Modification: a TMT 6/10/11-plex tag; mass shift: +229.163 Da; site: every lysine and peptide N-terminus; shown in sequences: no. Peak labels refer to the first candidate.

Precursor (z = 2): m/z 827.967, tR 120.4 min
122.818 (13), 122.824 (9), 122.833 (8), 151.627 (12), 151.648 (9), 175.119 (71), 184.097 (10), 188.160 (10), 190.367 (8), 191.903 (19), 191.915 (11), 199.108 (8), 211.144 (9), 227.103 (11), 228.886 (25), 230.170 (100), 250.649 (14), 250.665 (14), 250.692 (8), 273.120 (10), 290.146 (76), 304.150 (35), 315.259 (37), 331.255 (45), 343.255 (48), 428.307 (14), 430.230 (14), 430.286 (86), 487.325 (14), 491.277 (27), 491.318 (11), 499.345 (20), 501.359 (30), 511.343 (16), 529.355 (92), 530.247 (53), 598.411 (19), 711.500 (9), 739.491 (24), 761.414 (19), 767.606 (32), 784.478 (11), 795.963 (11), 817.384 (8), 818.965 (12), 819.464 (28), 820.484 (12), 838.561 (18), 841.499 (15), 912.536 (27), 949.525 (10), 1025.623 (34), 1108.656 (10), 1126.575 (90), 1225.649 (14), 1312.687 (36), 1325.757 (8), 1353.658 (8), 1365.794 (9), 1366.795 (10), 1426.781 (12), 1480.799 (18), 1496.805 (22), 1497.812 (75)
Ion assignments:
mz,ion
175.119,y1 +R
290.146,y2 +D
817.384,y7
1225.649,y11
1312.687,y12 +S
343.255,b1 +L
430.286,b2 +S
529.355,b3 +V
739.491,b5 +PL
838.561,b6 +V
1365.794,b11
273.120,y2-17
511.343,b3-18
315.259,a1
501.359,a3
711.500,a5
818.965,precursor-18^2+
819.464,precursor-17^2+
211.144,int. PL
230.170,whole tag
1366.795,b11 M+1
Putative IDs:
  LSVPLVNGQLDDR [99%]
Molecular formula: C69[13C]4H124N19[15N]O23; Intensity explained: 47%; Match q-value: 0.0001

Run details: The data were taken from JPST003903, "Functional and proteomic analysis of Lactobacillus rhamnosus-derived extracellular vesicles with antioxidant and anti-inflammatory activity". Organism of origin: Lacticaseibacillus rhamnosus. Experimental condition: strain: BS-Pro-8 (KCTC 15876BP); material: bacterial vesicles (extracellular vesicles and cell-derived vesicles, pooled); method: TMT 6-plex, nano-LC C18, Orbitrap Exploris 480; tmt channels: extracellular vesicles and cell-derived vesicles. Cleavage enzyme: trypsin. The fragments were produced by HCD.